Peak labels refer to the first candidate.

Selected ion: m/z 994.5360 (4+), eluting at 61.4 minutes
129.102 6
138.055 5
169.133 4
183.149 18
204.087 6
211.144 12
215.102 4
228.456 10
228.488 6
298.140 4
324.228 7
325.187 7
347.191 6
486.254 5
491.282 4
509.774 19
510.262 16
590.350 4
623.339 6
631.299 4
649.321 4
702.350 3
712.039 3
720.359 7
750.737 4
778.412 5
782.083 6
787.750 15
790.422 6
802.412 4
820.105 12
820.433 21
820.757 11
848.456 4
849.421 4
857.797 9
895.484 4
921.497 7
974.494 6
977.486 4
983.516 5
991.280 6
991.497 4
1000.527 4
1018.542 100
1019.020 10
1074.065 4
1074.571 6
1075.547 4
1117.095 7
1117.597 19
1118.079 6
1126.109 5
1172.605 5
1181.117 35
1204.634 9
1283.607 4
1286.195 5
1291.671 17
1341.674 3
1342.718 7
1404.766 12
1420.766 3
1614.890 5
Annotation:
- y1-H2O, 129.102
- PI-CO internal, 183.149
- PI internal, 211.144
- b2, 215.102
- b3-H2O, 298.140
- PIL internal, 324.228
- PVQ internal, 325.187
- y5, 491.282
- y10^2, 509.774
- y6, 590.350
- b6, 631.299
- b19^3, 712.039
- b21^3, 787.750
- b14^2, 790.422
- b22^3, 820.105
- y8, 820.433
- b23^3, 857.797
- b24^3, 895.484
- y9, 921.497
- b17-H2O^2, 974.494
- b17^2, 983.516
- y10-H2O, 1000.527
- y10, 1018.542
- b18^2, 1019.020
- b20^2, 1117.095
- y11, 1117.597
- y22-NH3^2, 1126.109
- b21-NH3^2, 1172.605
- b21^2, 1181.117
- y12, 1204.634
- b23^2, 1286.195
- y13, 1291.671
- b24^2, 1342.718
- y14, 1404.766
- b26-H2O^2, 1420.766
- y16, 1614.890
Proposed sequence: VDTVSEKPREEPVLKEEAPVQPILSSVPTTEVSTGVK (confident, 99%)
Calculated mass: 3974.1100 Da
Mass error: +1.2 ppm
Share of listed intensity explained: 73%
Cleavages seen: 18 of 36
Protein match: Histone-lysine N-methyltransferase NSD3 (NSD3, Q9BZ95)
Organism: Homo sapiens
Measured neutral mass: 3974.115 Da
Order not fixed by the main ion series: V1-D2, T3-E6, K7-L14, K15-E17, T30-E31, S33-K37

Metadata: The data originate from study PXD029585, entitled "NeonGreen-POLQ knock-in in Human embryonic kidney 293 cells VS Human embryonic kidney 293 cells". Biological source: Homo sapiens. Conditions of this sample: strain: HEK-293T; material: nuclear extract; extract: mNeonGreen-Trap immunoprecipitation. For digestion, trypsin was used. Data were collected with HCD fragmentation on Orbitrap Exploris 480.